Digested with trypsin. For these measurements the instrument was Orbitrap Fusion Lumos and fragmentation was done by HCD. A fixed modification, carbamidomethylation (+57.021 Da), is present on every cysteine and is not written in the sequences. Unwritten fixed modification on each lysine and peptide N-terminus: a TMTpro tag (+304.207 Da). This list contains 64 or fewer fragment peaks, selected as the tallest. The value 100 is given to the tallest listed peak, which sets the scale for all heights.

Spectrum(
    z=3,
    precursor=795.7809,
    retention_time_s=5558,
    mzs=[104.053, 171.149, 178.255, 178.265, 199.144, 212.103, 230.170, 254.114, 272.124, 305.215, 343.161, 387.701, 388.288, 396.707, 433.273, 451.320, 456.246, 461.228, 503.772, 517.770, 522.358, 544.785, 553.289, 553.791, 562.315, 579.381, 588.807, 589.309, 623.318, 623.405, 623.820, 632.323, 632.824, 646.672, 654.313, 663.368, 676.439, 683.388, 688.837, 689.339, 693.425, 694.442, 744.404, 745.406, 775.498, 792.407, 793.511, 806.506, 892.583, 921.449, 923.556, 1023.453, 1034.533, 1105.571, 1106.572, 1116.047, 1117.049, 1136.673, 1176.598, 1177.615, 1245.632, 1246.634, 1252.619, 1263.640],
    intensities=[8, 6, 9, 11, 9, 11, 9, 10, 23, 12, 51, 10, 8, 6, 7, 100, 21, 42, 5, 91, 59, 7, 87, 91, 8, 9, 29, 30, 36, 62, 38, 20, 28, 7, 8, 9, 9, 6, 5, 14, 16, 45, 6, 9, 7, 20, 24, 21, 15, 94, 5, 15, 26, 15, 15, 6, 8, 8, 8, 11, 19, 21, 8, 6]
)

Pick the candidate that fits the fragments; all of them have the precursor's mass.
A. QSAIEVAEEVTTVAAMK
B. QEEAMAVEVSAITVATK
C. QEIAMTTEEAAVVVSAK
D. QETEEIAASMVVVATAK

D, peptide QETEEIAASMVVVATAK. The b and y ions that match come to 2 for A, 4 for B, 4 for C and 15 for D.

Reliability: near certain
Annotation: 104.053 is M immonium | 305.215 is cleaved tag | 433.273 is b1+ | 451.320 is y1+ | 522.358 is y2+ | 562.315 is b2+ | 623.405 is y3+ | 663.368 is b3+ | 694.442 is y4+ | 775.498 is y5-H2O+ | 792.407 is b4+ | 793.511 is y5+ | 892.583 is y6+ | 921.449 is b5+ | 1034.533 is b6+ | 1105.571 is b7+ | 1106.572 is b7+ isotope | 1176.598 is b8+ | 1245.632 is b9-H2O+ | 1246.634 is b9-H2O+ isotope | 1263.640 is b9+